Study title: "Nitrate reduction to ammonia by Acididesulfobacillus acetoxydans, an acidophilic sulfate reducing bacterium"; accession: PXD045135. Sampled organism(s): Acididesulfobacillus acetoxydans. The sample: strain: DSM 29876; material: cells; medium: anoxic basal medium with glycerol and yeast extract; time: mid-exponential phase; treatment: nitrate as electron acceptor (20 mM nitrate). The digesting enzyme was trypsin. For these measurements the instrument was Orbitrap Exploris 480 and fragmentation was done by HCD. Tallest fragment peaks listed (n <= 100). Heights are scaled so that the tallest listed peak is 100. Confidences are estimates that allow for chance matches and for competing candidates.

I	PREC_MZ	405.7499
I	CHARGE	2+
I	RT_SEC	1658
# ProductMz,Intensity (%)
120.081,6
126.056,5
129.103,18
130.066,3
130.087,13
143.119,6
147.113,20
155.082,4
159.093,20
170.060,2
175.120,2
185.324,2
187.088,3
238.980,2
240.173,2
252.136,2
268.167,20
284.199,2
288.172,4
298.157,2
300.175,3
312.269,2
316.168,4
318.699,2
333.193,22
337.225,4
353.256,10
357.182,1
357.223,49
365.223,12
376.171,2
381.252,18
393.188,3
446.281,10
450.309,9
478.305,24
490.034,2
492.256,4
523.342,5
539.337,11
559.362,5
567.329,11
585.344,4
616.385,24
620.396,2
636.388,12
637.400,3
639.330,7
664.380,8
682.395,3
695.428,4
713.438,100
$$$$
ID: PPGLLWK (near certain)
Modifications: none | Elemental formula: C41H63N9O8 | Calculated monoisotopic mass: 809.4800 Da | Error: +6.5 ppm | Matched intensity: 79% | Backbone bonds with an ion: 6 of 6 | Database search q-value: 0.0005 | Specificity: one end was not made by the enzyme
Fragment ions: 713.438: y(6); 357.223: y(6)++; 616.385: y(5); 478.305: b(5); 333.193: y(2); 147.113: y(1); 159.093: imm W; 268.167: internal PGL; 129.103: y(1)-H2O; 381.252: internal PGLL; 130.087: y(1)-NH3; 365.223: b(4); 636.388: a(6); 567.329: internal PGLLW; 446.281: y(3); 450.309: a(5); 664.380: b(6); 559.362: y(4); 155.082: internal PG; 337.225: a(4); 316.168: y(2)-NH3; 284.199: internal GLL; 252.136: b(3)